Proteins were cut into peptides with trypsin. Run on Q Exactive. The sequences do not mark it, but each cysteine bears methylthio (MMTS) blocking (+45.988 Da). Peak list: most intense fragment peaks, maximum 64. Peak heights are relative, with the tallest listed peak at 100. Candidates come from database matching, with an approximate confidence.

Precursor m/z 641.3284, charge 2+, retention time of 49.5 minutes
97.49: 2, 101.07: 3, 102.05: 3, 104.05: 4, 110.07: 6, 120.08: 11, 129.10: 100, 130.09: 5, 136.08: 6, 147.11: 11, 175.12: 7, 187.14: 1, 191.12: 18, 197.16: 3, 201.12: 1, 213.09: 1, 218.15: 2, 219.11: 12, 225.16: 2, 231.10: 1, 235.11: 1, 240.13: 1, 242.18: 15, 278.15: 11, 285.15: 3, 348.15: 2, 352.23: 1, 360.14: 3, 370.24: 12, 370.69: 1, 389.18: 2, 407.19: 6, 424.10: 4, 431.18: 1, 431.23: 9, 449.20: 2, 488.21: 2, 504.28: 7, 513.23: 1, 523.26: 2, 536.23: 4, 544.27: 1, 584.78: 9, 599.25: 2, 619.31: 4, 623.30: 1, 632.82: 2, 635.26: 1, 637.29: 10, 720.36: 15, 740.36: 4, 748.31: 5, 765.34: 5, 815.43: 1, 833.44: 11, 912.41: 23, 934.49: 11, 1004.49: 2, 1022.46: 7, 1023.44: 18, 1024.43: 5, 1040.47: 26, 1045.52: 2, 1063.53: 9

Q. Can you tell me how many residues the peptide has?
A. Length: 10 residues.

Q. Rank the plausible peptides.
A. LKQFQTEEMK [99%]

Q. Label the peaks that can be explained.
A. [(101.07, "immonium Q"), (102.05, "immonium E"), (104.05, "immonium M"), (120.08, "immonium F"), (129.10, "y1-H2O"), (130.09, "y1-NH3"), (147.11, "y1"), (213.09, "TE-H2O internal"), (225.16, "b2-NH3"), (231.10, "TE internal"), (242.18, "b2"), (278.15, "y2"), (352.23, "b3-H2O"), (370.24, "b3"), (389.18, "y3-H2O"), (407.19, "y3"), (536.23, "y4"), (584.78, "y9++"), (632.82, "precursor-NH3++"), (637.29, "y5"), (748.31, "y6-NH3"), (765.34, "y6"), (912.41, "y7"), (1004.49, "b8"), (1022.46, "y8-H2O"), (1023.44, "y8-NH3"), (1040.47, "y8")]

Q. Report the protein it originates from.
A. Importin subunit beta-4 (KAP123, P40069), residues 1075 to 1084.

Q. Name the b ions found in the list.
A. b2, b3 and b8.